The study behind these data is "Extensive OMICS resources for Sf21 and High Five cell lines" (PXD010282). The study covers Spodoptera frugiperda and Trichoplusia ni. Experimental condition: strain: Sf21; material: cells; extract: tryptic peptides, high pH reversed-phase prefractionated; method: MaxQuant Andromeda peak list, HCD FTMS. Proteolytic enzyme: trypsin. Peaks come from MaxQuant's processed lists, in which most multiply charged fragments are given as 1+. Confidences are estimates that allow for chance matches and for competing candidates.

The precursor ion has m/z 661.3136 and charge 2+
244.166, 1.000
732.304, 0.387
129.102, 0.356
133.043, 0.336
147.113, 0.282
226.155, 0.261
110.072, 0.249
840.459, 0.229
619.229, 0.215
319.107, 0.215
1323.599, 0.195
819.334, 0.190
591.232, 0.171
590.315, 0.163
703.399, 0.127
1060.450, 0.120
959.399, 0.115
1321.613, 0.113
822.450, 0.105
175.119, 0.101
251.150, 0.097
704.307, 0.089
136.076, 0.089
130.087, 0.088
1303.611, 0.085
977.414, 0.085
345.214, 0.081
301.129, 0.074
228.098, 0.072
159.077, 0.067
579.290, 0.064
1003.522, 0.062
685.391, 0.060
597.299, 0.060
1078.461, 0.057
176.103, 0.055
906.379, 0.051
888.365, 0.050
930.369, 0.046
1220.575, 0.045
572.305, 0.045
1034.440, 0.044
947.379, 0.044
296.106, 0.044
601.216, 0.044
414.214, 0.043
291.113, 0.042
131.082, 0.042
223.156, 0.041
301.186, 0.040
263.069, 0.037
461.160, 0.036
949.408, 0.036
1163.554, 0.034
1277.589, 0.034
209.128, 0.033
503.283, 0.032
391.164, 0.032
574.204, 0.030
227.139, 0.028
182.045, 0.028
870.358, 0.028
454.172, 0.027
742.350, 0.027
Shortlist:
  TGC[Carbamidomethyl]YHLSSATPK	high, 99%
Mods: carbamidomethylation on C3
Chemical formula: C56H88N16O19S
Monoisotopic mass: 1320.6132 Da
Error: -0.4 ppm
Matched intensity: 73%
Backbone bonds with an ion: 11 of 11
Order not fixed by the main ion series: none
Peak labels: 147.113 y1 +K, 244.166 y2 +P, 345.214 y3 +T, 503.283 y5 +SA, 590.315 y6 +S, 703.399 y7 +L, 840.459 y8 +H, 1003.522 y9 +Y, 1163.554 y10 +C[Carbamidomethyl], 1220.575 y11 +G, 159.077 b2 +TG, 319.107 b3 +C[Carbamidomethyl], 619.229 b5 +YH, 906.379 b8 +LSS, 977.414 b9 +A, 1078.461 b10 +T, 129.102 y1-H2O, 130.087 y1-NH3, 226.155 y2-H2O, 227.139 y2-NH3, 572.305 y6-H2O, 685.391 y7-H2O, 822.450 y8-H2O, 601.216 b5-H2O, 888.365 b8-H2O, 959.399 b9-H2O, 1060.450 b10-H2O, 131.082 a2, 291.113 a3, 591.232 a5, 223.156 int. HL-CO, 251.150 int. HL, 301.129 int. YH, 414.214 int. YHL, 461.160 int. C[Carbamidomethyl]YH, 110.072 immonium H, 133.043 immonium C(cam), 136.076 immonium Y